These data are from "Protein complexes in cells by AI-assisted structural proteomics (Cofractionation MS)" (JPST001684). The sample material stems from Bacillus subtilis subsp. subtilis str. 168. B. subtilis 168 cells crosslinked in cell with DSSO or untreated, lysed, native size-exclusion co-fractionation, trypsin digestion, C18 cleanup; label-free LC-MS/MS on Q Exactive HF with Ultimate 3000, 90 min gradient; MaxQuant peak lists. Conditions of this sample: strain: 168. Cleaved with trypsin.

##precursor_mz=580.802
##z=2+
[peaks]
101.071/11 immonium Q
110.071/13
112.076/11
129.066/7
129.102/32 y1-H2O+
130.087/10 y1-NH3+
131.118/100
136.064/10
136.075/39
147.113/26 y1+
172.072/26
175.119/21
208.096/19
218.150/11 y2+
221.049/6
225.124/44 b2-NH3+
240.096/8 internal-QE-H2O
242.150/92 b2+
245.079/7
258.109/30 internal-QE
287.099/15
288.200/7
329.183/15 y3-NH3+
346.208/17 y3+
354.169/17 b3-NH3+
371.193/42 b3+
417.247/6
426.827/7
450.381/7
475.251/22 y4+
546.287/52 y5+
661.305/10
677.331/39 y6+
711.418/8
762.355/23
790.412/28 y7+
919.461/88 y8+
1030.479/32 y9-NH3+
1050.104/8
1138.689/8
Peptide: IQELMAEQAK
Certainty: very high
Formula: C49H85N13O17S
Backbone bonds with an ion: 8 of 9
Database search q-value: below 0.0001
Protein's organism: Bacillus subtilis
Neutral mass: 1159.589 Da